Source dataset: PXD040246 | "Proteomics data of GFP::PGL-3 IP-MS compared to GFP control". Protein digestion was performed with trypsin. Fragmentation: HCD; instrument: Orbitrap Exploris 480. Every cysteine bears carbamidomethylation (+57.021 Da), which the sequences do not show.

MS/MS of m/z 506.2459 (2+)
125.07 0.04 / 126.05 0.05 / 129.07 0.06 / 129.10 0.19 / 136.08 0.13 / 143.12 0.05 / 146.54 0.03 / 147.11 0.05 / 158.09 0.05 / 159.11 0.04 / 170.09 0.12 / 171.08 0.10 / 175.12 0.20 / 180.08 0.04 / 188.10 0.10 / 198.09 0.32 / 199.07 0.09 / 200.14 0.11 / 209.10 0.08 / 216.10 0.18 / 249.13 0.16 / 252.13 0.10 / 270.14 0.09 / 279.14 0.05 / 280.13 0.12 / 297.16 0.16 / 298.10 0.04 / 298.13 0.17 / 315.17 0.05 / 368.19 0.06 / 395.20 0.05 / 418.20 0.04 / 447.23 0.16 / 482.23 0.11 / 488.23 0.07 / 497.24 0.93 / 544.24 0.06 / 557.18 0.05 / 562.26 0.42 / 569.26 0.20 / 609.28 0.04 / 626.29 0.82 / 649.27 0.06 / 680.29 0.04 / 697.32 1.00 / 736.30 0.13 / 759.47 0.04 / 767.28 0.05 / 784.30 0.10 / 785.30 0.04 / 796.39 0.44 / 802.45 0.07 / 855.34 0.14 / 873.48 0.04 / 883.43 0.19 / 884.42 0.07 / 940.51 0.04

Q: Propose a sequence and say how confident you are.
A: QSVAGSSGYR, probability 99%

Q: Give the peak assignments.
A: 175.12 is y1+, 395.20 is y3+, 482.23 is y4+, 569.26 is y5+, 626.29 is y6+, 697.32 is y7+, 796.39 is y8+, 883.43 is y9+, 216.10 is b2+, 315.17 is b3+, 158.09 is y1-NH3+, 680.29 is y7-NH3+, 198.09 is b2-H2O+, 199.07 is b2-NH3+, 297.16 is b3-H2O+, 298.13 is b3-NH3+, 368.19 is b4-H2O+, 188.10 is a2+, 497.24 is prec-H2O++, 129.07 is internal AG, 136.08 is Y immonium